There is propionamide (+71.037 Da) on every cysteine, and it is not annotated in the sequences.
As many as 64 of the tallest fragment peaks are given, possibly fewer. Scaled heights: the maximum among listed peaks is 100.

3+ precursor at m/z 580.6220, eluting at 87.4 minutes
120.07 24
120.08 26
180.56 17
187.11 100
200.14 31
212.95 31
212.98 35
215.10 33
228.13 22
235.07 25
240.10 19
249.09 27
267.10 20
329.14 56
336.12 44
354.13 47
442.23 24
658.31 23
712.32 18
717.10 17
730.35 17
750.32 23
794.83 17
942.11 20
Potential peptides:
* DVNLASFIEQVAVSM[Oxidation]T, probability 0.90
Elemental formula: C75H122N18O27S | Error: -0.3 ppm | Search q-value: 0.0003 | From protein: Pterin-4-alpha-carbinolamine dehydratase (PCBD1, Q3ZBD3) | Protein's organism: Bos taurus | Precursor neutral mass: 1738.844 Da
Interpreted peaks:
120.07 24 y1
120.08 26 imm. F
180.56 17 unassigned
187.11 100 a2
200.14 31 internal NL-CO
212.95 31 unassigned
212.98 35 unassigned
215.10 33 b2
228.13 22 internal NL
235.07 25 internal SM[Oxidation]
240.10 19 unassigned
249.09 27 y2-H2O
267.10 20 y2
329.14 56 b3
336.12 44 y3-H2O
354.13 47 y3
442.23 24 b4
658.31 23 unassigned
712.32 18 unassigned
717.10 17 unassigned
730.35 17 unassigned
750.32 23 unassigned
794.83 17 unassigned
942.11 20 unassigned

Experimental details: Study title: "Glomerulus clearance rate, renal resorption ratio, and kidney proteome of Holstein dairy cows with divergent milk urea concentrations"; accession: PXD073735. In terms of species, the sample is from Bos taurus. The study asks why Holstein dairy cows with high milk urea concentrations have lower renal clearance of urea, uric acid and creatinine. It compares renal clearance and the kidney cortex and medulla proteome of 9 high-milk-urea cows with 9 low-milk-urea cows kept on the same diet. Recorded for this sample: strain: German Holstein; material: kidney cortex and medulla; medium: total mixed ration, 15% crude protein. Proteins were cut into peptides with trypsin. The spectra were recorded on Q Exactive HF.